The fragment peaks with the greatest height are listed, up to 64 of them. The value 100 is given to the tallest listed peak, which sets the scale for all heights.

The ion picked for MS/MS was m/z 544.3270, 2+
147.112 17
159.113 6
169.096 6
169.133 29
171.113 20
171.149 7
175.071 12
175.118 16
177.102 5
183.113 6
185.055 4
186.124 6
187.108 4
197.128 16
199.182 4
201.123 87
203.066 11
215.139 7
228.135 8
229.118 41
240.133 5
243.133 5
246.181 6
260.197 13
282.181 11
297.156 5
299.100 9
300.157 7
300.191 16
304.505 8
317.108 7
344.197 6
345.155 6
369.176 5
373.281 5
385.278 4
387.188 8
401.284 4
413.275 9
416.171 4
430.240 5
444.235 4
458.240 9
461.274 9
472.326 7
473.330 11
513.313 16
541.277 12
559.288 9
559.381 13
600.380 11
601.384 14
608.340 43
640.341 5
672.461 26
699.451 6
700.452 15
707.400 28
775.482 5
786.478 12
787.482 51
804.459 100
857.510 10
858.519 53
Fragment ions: 147.112 -> y1+ +K | 246.181 -> y2+ +V | 461.274 -> y4+ +NT | 608.340 -> y5+ +F | 707.400 -> y6+ +V | 804.459 -> y7+ +P | 171.113 -> b2+ +LG | 344.197 -> int(PVF) | 458.240 -> int(PVFN) | 559.288 -> int(PVFNT)
Peptide call: LGLPVFNTVK
Reliability: high, 99%
Elemental formula: C52H86N12O13 | Theoretical neutral mass: 1086.6437 Da | Precursor error: -3.9 ppm | Explained intensity: 26% | Cleavages seen: 7 of 9 | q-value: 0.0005 | Protein: Succinate--CoA ligase [ADP/GDP-forming] subunit alpha, mitochondrial (SUCLG1, P53597) | Position in protein: 96-105 | Precursor neutral mass: 1086.639 Da | Termini: one end was not made by the enzyme

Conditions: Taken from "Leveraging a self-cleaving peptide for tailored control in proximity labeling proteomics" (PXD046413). The biological material was derived from Homo sapiens. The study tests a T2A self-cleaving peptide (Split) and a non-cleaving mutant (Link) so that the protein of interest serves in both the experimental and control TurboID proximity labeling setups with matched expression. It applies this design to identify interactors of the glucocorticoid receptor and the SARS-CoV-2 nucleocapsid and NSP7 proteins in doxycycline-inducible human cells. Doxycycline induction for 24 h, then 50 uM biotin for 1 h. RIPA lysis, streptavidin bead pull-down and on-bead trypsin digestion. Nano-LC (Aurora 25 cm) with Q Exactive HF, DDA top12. Sample conditions: material: cells; extract: streptavidin pull-down of biotinylated proteins. enzyme=trypsin. Recorded on Q Exactive HF. Fragments with a clear isotope pattern were recalculated as singly charged ions.